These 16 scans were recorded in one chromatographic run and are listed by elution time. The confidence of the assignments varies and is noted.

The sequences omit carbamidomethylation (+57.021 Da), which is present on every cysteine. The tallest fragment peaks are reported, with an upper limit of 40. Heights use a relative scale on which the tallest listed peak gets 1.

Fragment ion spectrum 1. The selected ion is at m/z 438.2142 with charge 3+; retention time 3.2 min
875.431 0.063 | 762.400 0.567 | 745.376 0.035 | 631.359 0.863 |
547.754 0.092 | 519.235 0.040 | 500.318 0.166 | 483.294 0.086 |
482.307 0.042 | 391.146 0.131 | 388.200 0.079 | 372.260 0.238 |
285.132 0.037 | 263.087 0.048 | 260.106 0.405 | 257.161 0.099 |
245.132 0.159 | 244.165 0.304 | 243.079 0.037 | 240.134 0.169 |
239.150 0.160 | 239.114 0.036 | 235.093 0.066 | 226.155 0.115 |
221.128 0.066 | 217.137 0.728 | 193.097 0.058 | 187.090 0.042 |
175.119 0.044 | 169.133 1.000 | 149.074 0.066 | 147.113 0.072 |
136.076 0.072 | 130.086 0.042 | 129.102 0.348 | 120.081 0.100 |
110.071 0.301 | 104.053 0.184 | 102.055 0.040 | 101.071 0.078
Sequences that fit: {"HTEQAEFHVSK": "60%"}
Peak assignments:
ion	m/z
Imm-Q	101.07
Imm-E	102.06
Imm-H	110.07
Imm-F	120.08
y_1-H2O	129.10
y_1-NH3	130.09
y_1	147.11
b_2	239.11

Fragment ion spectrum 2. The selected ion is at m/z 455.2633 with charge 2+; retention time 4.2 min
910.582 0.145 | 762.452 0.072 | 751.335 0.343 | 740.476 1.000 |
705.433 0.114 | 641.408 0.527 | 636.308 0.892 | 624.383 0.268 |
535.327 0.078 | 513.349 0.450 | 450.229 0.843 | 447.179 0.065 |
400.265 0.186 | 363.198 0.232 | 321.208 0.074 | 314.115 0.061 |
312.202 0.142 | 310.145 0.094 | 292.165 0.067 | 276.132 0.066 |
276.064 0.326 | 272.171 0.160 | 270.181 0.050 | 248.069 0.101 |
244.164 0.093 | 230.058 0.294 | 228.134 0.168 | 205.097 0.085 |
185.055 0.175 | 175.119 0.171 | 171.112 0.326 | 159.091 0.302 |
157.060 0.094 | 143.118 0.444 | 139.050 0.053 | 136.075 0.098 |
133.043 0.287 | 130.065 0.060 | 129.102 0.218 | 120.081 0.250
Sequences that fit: {"FGAVYKPK": "90%"}
Bond coverage: 5 of 7; Residues the ladder does not order: Y5-K6, P7-K8
Peak assignments:
ion	m/z
Imm-F	120.08
y_1-H2O	129.10
Imm-Y	136.08
b_2	205.10
y_2	244.16
b_3	276.13
y_4	535.33
y_6	705.43
y_7	762.45
Probably mixed in: CDWSSTR, charge 2, m/z 456.19; its peaks: y_1 175.12, b_2 276.06, y_3 363.20, y_4 450.23, y_5 636.31, y_6 751.34

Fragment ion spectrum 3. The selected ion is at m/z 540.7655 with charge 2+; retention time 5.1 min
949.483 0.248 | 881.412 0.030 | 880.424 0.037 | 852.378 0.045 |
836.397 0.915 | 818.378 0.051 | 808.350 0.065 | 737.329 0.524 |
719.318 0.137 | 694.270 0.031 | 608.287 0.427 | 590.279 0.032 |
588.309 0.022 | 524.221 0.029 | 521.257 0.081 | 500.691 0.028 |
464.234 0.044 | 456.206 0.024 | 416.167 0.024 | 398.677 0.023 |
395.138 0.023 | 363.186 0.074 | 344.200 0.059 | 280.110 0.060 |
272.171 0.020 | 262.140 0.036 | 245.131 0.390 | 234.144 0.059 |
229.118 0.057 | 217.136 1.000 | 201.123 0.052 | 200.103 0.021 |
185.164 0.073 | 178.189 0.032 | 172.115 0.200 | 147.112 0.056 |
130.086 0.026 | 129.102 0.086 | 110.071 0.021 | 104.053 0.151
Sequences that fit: {"MLVESGTTDK": "99%"}
Bond coverage: 9 of 9; Residues the ladder does not order: none
Peak assignments:
ion	m/z
Imm-M	104.05
y_1-H2O	129.10
y_1-NH3	130.09
y_1	147.11
internal-VE-CO	201.12
a_2	217.14
internal-VE	229.12
b_2	245.13
y_2	262.14
b_3	344.20
y_3	363.19
y_4	464.23
y_5	521.26
y_6-H2O	590.28
y_6	608.29
y_7-H2O	719.32
y_7	737.33
y_8	836.40
y_9	949.48

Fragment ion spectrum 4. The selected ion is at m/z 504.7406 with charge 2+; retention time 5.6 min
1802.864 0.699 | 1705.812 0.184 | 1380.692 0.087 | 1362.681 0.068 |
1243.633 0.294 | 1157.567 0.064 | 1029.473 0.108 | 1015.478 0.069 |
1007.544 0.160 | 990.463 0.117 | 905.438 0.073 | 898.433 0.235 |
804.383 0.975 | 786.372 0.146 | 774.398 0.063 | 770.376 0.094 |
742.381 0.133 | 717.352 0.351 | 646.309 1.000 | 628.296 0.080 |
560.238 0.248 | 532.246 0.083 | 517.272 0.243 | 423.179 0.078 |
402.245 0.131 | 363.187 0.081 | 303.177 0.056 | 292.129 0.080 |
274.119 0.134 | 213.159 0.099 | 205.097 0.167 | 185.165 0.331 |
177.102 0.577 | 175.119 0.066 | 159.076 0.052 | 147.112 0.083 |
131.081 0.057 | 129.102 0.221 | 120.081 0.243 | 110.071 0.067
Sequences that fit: {"GFSAEDVQR": "99%"}
Bond coverage: 7 of 8; Residues the ladder does not order: G1-F2
Peak assignments:
ion	m/z
Imm-F	120.08
internal-SA-CO	131.08
internal-SA	159.08
y_1	175.12
a_2	177.10
b_2	205.10
b_3-H2O	274.12
b_3	292.13
y_2	303.18
y_3	402.25
y_4	517.27
y_5	646.31
y_6	717.35
y_7-H2O	786.37
y_7	804.38

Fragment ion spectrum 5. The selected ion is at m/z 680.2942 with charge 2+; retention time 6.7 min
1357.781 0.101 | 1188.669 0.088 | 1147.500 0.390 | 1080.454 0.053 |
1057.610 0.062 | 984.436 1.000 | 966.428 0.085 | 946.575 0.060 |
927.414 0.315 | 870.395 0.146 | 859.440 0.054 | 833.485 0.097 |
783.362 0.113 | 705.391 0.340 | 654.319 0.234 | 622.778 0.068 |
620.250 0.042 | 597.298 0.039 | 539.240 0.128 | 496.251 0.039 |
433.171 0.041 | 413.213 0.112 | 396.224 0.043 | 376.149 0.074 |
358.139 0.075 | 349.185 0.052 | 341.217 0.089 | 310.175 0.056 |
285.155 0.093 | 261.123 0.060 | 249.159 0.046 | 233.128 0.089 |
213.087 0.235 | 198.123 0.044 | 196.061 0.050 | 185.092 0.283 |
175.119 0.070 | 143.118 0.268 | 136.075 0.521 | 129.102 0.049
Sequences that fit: {"DPYGGSEGTFSSR": "99%"}
Bond coverage: 11 of 12; Residues the ladder does not order: none
Peak assignments:
ion	m/z
Imm-Y	136.08
y_1	175.12
a_2	185.09
b_2	213.09
internal-PY-CO	233.13
internal-PY	261.12
y_3	349.19
b_3-H2O	358.14
b_3	376.15
b_4	433.17
y_4	496.25
y_5	597.30
y_12²⁺	622.78
y_6	654.32
y_7	783.36
y_8	870.40
y_9	927.41
y_10-H2O	966.43
y_10	984.44
y_11	1147.50

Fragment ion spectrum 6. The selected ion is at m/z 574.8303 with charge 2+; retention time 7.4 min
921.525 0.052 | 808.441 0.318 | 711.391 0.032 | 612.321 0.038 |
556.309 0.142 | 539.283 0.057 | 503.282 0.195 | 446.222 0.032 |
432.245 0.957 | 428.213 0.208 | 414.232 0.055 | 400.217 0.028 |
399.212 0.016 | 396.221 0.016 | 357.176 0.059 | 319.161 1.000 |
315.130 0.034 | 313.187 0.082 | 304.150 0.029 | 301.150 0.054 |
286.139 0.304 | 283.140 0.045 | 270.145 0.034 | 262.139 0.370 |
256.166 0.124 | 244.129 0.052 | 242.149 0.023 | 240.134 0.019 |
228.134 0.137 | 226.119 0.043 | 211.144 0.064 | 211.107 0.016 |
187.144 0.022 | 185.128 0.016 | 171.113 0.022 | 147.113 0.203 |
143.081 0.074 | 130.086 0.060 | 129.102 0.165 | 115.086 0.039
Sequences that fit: {"LNLPVNVHSR": "90%"}
Bond coverage: 5 of 9; Residues the ladder does not order: L1-N2, N6-V7, H8-R10
Peak assignments:
ion	m/z
b_2-NH3	211.11
b_2	228.13
y_3	399.21
y_5	612.32
y_6	711.39
y_7	808.44
y_8	921.53

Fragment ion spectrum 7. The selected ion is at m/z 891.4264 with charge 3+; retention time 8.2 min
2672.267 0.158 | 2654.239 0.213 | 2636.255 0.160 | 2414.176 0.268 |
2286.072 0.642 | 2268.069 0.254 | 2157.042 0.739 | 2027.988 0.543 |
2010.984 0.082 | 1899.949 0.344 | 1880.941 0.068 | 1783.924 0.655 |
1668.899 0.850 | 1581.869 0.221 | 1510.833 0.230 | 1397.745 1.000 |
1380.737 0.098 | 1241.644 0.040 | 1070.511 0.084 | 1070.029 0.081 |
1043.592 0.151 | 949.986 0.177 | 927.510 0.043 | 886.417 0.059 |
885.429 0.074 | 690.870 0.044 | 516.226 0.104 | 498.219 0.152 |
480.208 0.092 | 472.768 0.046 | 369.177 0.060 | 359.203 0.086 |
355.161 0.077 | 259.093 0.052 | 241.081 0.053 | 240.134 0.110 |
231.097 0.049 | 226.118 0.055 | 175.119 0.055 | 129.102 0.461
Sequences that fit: {"EEKEEEDDSALPQEVSIAASRPSR": "99%"}
Bond coverage: 14 of 23; Residues the ladder does not order: P12-E14, S16-R21, P22-S23
Peak assignments:
ion	m/z
y_1	175.12
internal-PQ	226.12
a_2	231.10
b_2-H2O	241.08
b_2	259.09
internal-PQE	355.16
y_3	359.20
b_3-H2O	369.18
y_9²⁺	472.77
b_4-H2O	498.22
b_4	516.23
y_13-NH3²⁺	690.87
prec-H2O³⁺	885.43
y_9-NH3	927.51
y_18²⁺	949.99
y_10	1043.59
y_20-H2O²⁺	1070.03
y_20-NH3²⁺	1070.51
y_13-NH3	1380.74
y_13	1397.75
y_14	1510.83
y_15	1581.87
y_16	1668.90
y_17	1783.92
y_18-H2O	1880.94
y_19-NH3	2010.98
y_19	2027.99
y_20	2157.04
y_21-H2O	2268.07
y_21	2286.07
y_22	2414.18
prec	2672.27

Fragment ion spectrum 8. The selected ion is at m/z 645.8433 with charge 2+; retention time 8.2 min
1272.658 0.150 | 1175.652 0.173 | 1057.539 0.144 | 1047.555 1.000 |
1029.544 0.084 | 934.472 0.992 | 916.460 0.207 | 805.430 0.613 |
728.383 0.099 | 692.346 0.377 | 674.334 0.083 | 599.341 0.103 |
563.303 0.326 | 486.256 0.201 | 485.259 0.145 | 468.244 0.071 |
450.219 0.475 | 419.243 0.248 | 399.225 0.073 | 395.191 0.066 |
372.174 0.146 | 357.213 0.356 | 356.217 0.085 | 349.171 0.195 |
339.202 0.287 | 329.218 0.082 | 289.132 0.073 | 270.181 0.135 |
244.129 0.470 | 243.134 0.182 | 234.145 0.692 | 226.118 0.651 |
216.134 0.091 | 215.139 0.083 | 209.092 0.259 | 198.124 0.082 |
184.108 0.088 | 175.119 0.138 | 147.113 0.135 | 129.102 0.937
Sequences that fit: {"DKLELEITDSK": "99%"}
Bond coverage: 10 of 10; Residues the ladder does not order: none
Peak assignments:
ion	m/z
y_1-H2O	129.10
y_1	147.11
internal-IT	215.14
a_2	216.13
b_2-H2O	226.12
y_2	234.15
internal-LE	243.13
b_2	244.13
a_3	329.22
b_3-H2O	339.20
y_3	349.17
internal-LEL	356.22
b_3	357.21
internal-ELE	372.17
y_4	450.22
b_4-H2O	468.24
internal-LELE	485.26
b_4	486.26
y_5	563.30
b_5	599.34
y_6-H2O	674.33
y_6	692.35
b_6	728.38
y_7	805.43
y_8-H2O	916.46
y_8	934.47
y_9-H2O	1029.54
y_9	1047.56
b_9	1057.54
y_10	1175.65

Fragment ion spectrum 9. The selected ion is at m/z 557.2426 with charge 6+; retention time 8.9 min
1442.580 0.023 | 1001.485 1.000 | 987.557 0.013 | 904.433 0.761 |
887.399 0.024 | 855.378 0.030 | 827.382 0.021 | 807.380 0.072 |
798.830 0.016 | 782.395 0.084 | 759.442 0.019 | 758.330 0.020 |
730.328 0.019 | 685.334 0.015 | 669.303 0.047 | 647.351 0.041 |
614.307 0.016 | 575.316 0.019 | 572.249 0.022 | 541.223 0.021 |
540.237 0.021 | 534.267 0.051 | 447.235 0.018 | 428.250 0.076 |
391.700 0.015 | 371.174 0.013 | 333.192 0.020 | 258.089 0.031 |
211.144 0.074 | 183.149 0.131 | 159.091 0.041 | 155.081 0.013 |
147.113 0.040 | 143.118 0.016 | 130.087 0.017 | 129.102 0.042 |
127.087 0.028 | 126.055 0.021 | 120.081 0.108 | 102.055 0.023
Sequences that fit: {"GPPQQHGHHNEFDDEFEDDDPLPAIGHCK": "90%"}
Bond coverage: 7 of 28; Residues the ladder does not order: G1-P2, P3-D14, E15-E17, D18-L22, I25-C28
Peak assignments:
ion	m/z
Imm-E	102.06
Imm-F	120.08
a_2	127.09
y_1-H2O	129.10
y_1-NH3	130.09
y_1	147.11
b_2	155.08
y_7²⁺	391.70
y_5	614.31
y_12²⁺	669.30
y_6	685.33
y_7	782.40
b_14²⁺	798.83

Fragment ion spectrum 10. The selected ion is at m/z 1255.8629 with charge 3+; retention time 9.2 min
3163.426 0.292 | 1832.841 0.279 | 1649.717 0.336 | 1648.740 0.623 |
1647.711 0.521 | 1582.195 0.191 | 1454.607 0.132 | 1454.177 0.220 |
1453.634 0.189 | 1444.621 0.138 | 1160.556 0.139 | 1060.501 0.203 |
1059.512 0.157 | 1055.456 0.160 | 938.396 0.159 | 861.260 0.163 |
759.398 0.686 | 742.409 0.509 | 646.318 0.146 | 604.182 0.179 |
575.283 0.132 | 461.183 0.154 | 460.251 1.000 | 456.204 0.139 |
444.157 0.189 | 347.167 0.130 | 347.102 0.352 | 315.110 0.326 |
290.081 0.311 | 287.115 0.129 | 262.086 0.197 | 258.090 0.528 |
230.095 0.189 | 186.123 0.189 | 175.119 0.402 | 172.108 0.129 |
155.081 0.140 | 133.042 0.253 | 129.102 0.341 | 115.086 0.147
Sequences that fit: {"CEGPCPCPTEQAATSTADGKPETCTGQDLADLGDR": "90%"}
Bond coverage: 16 of 34; Residues the ladder does not order: C1-E2, P6-C7, P8-S15, T16-D18, G19-K20, P21-C24, G26-D28, G33-D34
Peak assignments:
ion	m/z
a_1	133.04
internal-GP	155.08
y_1	175.12
internal-GK	186.12
internal-PC-CO	230.10
internal-PC	258.09
a_2	262.09
b_2	290.08
internal-GPC	315.11
b_3	347.10
y_3	347.17
b_4	444.16
y_4	460.25
y_5	575.28
b_5	604.18
y_6	646.32
y_7	759.40
b_7	861.26
y_10	1059.51
y_20²⁺	1060.50
y_11	1160.56
y_28-NH3²⁺	1444.62
y_15	1647.71
y_17	1832.84

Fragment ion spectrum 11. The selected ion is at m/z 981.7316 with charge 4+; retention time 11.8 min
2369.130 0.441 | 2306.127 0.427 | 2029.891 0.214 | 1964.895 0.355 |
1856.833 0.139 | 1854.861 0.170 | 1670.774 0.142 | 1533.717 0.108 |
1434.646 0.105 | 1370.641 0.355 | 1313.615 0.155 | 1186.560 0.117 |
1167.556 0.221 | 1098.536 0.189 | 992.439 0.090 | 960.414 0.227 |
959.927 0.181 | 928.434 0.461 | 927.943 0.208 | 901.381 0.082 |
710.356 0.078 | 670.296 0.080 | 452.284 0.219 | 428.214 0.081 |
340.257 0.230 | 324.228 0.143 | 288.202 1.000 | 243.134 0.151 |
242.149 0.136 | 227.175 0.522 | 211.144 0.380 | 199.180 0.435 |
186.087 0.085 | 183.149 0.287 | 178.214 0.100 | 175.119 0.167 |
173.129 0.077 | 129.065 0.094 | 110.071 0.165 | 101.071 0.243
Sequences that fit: {"LLLEGQGESGGGSLGAQPLLQPSHYGQSGISM[+15.9949]SHMDLR": "30%", "LLLEGQGESGGGSLGAQPLLQPSHYGQSGISMSHM[+15.9949]DLR": "25%"}
Peak assignments, assuming the first:
ion	m/z
Imm-Q	101.07
Imm-H	110.07
internal-GA	129.07
y_1	175.12
internal-PL-CO	183.15
internal-GQ	186.09
a_2	199.18
internal-PL	211.14
b_2	227.18
internal-LQ	242.15
internal-LE	243.13
y_2	288.20
internal-PLL	324.23
b_3	340.26
internal-LEGQ	428.21
internal-QPLL	452.28
internal-PSHYGQ	670.30
y_8-CH4SO	928.43
y_17²⁺	959.93
b_12	1098.54
b_13-H2O	1167.56
y_24²⁺	1313.62
y_13-CH4SO	1370.64
y_13	1434.65
y_30-H2O²⁺	1533.72
y_15-CH4SO	1670.77
y_17-CH4SO	1854.86
y_18-NH3	2029.89
y_21-CH4SO	2306.13

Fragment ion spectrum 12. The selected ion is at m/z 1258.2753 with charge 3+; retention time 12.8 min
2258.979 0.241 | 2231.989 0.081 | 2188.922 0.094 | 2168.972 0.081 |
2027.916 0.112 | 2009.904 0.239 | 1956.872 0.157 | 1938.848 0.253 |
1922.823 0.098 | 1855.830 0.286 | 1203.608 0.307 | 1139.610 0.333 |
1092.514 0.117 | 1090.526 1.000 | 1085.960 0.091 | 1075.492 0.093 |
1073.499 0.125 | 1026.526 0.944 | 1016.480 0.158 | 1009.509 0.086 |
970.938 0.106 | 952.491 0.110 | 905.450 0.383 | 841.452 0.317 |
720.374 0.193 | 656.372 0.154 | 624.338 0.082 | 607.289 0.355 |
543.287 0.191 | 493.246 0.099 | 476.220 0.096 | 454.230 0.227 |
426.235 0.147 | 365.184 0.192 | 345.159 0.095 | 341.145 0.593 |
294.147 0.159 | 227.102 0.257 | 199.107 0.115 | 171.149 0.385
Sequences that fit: {"VVPENLGLQEGTHELCYNTACALIGQGQLNQAM[+15.9949]K": "60%"}
Peak assignments:
ion	m/z
a_2	171.15
y_2	294.15
internal-PEN	341.15
internal-CAL	345.16
y_3	365.18
internal-PENL	454.23
y_4-NH3	476.22
y_4	493.25
y_5-CH4SO	543.29
y_5	607.29
internal-PENLGL	624.34
y_6-CH4SO	656.37
y_6	720.37
y_8-CH4SO	841.45
y_8	905.45
y_9-NH3	1016.48
y_10-CH4SO	1026.53
y_10-NH3	1073.50
y_10	1090.53
y_11-CH4SO	1139.61
y_11	1203.61

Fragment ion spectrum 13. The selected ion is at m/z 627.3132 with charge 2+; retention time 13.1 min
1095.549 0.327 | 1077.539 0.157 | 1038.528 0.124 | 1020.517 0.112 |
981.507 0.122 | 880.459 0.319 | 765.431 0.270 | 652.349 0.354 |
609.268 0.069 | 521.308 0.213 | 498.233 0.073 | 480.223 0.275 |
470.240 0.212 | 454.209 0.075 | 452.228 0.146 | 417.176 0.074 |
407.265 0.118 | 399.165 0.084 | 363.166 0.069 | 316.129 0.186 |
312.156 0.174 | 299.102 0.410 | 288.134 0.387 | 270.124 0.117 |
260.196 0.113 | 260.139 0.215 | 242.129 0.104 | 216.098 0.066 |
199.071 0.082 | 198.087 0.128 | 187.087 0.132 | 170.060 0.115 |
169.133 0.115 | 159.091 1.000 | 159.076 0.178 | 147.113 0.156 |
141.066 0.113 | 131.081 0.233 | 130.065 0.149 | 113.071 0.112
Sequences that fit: {"GTGGTDLMNFLK": "99%"}
Bond coverage: 10 of 11; Residues the ladder does not order: G1-T2
Peak assignments:
ion	m/z
a_2	131.08
b_2-H2O	141.07
y_1	147.11
b_2	159.08
b_3-H2O	198.09
b_3	216.10
y_2	260.20
y_3	407.27
y_4	521.31
y_5	652.35
y_6	765.43
y_7	880.46
y_8	981.51
y_9-H2O	1020.52
y_9	1038.53
y_10-H2O	1077.54
y_10	1095.55

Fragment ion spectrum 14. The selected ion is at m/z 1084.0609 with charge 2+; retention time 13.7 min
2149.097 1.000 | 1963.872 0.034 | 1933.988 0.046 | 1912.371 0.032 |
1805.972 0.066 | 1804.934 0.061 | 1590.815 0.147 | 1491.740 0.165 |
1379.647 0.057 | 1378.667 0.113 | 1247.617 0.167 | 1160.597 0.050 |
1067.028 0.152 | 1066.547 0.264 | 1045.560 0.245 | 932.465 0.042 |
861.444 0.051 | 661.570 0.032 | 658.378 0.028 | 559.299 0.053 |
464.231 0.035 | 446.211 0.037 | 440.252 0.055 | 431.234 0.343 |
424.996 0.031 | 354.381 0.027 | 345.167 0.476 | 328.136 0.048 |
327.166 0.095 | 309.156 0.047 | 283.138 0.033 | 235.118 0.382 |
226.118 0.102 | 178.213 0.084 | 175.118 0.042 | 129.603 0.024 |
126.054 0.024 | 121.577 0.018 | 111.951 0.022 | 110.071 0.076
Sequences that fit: {"HPQTIVLMSDLATTLDAQGR": "99%"}
Bond coverage: 13 of 19; Residues the ladder does not order: H1-P2, T13-D16, A17-G19
Peak assignments:
ion	m/z
Imm-H	110.07
y_1	175.12
internal-PQ	226.12
b_2	235.12
internal-PQT-H2O	309.16
internal-PQT	327.17
b_3-H2O	345.17
y_4	431.23
b_4-H2O	446.21
b_4	464.23
b_5-H2O	559.30
y_8	861.44
y_9	932.47
y_10	1045.56
y_11	1160.60
y_12	1247.62
y_13	1378.67
y_14	1491.74
y_15	1590.82
y_17	1804.93

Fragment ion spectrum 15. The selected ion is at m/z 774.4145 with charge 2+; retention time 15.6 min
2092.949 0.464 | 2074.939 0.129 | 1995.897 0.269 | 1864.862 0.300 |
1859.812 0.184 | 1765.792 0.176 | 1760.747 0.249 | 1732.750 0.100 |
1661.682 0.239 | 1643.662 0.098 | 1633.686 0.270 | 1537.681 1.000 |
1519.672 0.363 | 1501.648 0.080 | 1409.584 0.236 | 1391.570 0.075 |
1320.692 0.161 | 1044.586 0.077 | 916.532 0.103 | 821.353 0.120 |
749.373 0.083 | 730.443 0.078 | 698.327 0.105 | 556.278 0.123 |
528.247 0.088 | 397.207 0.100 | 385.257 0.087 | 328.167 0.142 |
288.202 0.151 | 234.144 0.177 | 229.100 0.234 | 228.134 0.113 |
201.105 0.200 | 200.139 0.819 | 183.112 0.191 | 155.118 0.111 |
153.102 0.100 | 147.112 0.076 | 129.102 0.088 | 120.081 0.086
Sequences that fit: {"QVFEQWLLTDLR": "90%"}
Bond coverage: 5 of 11; Residues the ladder does not order: Q1-V2, F3-E4, L7-D10, L11-R12
Peak assignments:
ion	m/z
Imm-F	120.08
a_2	200.14
b_2	228.13
y_2	288.20
y_6	730.44
y_7	916.53
y_8	1044.59
y_10	1320.69

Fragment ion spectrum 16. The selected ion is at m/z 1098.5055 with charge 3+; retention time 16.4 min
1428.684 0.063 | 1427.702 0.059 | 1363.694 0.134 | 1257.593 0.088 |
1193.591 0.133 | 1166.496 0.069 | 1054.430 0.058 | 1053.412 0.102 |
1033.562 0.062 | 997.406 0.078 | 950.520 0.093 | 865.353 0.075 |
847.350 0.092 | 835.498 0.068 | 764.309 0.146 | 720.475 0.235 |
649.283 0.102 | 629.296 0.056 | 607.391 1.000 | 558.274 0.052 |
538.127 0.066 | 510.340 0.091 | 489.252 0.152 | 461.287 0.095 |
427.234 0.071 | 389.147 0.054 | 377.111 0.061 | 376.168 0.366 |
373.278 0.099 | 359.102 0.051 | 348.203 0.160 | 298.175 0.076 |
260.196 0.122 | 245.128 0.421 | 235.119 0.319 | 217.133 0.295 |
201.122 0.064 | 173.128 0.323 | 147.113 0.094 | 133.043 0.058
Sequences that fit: {"SLPFMLCDTMGLDGAEGAGLCM[+15.9949]DDIPHILK": "90%"}
Bond coverage: 12 of 29; Residues the ladder does not order: S1-L2, F4-A18, G19-L20, C21-M22
Peak assignments:
ion	m/z
Imm-C(cam)	133.04
y_1	147.11
a_2	173.13
b_2	201.12
internal-PF-CO	217.13
internal-PH	235.12
internal-PF	245.13
y_2	260.20
b_3	298.18
internal-IPH	348.20
internal-CDT-H2O	359.10
y_3	373.28
internal-PFM	376.17
internal-CDT	377.11
internal-LCD	389.15
b_4-H2O	427.23
internal-IPHI	461.29
internal-LPFM	489.25
y_4	510.34
internal-CM[+15.9949]DD	538.13
b_5-H2O	558.27
y_5	607.39
y_10²⁺	629.30
internal-PFMLC	649.28
y_6	720.48
internal-PFMLCD	764.31
y_7	835.50
y_8	950.52
y_9-CH4SO	1033.56
y_10-CH4SO	1193.59
y_10	1257.59
y_12-CH4SO	1363.69
y_12	1427.70

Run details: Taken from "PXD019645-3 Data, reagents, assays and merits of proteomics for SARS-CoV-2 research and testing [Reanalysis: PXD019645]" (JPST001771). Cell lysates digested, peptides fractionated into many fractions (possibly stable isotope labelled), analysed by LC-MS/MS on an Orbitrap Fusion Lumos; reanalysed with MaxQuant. The sample was digested using trypsin. Instrument = Orbitrap Fusion Lumos.